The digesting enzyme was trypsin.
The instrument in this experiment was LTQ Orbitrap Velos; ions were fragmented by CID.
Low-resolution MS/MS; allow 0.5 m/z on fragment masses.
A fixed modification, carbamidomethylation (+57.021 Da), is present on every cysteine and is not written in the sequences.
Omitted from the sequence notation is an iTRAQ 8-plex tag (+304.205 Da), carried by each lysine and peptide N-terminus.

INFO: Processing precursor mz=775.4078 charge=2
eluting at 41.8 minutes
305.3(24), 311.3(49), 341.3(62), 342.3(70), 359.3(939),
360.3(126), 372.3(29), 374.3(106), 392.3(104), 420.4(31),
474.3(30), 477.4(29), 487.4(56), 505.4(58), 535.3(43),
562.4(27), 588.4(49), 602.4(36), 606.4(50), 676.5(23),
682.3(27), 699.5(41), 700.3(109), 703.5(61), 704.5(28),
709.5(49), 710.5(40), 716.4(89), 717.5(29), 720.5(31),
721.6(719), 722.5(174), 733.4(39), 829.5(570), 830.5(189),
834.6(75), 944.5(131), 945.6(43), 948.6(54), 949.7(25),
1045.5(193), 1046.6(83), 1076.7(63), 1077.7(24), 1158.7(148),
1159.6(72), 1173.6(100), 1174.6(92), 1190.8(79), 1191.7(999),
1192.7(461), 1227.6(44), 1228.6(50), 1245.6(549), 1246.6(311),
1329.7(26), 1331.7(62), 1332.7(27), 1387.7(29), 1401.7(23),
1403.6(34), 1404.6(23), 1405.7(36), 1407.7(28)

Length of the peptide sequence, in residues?
Residues: 11.

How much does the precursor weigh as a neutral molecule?
(m/z − 1.00728) × 2 = 1548.801 Da.

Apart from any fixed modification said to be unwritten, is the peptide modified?
Negative.

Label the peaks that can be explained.
y3: 359.3
y4: 474.3
y5: 602.4
y6: 716.4
y7: 829.5
y8: 944.5
y9: 1045.5
y10: 1158.7
b1: 392.3
b2: 505.4
b3: 606.4
b4: 721.6
b5: 834.6
b6: 948.6
b7: 1076.7
b8: 1191.7
y3-H2O: 341.3
y3-NH3: 342.3
b2-H2O: 487.4
b3-H2O: 588.4
b4-H2O: 703.5
b8-H2O: 1173.6
a2: 477.4
y3 isotope: 360.3
y6 isotope: 717.5
b4 isotope: 722.5
y7 isotope: 830.5
y8 isotope: 945.6
b6 isotope: 949.7
y9 isotope: 1046.6
b7 isotope: 1077.7
y10 isotope: 1159.6
b8-H2O isotope: 1174.6
b8 isotope: 1192.7

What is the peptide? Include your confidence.
SLTDLNQDPSR, 99%